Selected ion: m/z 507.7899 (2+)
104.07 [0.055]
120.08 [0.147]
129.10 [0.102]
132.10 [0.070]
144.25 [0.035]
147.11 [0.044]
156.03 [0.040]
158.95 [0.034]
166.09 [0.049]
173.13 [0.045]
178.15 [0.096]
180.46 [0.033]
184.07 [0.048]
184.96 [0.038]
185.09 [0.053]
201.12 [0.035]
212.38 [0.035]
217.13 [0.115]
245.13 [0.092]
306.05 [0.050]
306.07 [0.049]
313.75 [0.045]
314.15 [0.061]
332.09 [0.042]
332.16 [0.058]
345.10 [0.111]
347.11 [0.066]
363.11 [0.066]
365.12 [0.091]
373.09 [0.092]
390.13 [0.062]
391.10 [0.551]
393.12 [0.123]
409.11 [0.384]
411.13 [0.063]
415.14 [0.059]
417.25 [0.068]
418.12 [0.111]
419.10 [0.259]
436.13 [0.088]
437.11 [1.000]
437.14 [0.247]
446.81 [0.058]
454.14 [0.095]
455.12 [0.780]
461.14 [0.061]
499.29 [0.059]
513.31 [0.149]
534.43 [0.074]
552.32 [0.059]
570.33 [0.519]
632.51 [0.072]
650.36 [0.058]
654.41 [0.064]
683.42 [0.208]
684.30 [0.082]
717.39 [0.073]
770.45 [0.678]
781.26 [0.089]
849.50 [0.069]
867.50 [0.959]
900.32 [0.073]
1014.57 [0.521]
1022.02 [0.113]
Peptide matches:
1. FPSIGPQRL: 99%
Mass error: -0.6 ppm
Share of listed intensity explained: 37%
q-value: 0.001
Protein match: Calcineurin-binding protein cabin-1 (CABIN1, Q9Y6J0)
Measured neutral mass: 1013.565 Da
Order not shown by the fragments: P6-R8
Assignments: 120.08: Imm-F; 132.10: y1; 217.13: a2; 245.13: b2; 314.15: b3-H2O; 332.16: b3; 513.31: y4; 570.33: y5; 683.42: y6; 770.45: y7; 849.50: y8-H2O; 867.50: y8; 1014.57: p

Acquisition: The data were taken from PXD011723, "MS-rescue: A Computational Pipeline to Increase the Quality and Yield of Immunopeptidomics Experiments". The sample was prepared from Homo sapiens. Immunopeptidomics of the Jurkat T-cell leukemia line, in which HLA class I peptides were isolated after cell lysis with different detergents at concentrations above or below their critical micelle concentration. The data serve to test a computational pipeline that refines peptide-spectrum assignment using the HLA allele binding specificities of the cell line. Protease digestion: not performed. The instrument used was Orbitrap Fusion Lumos.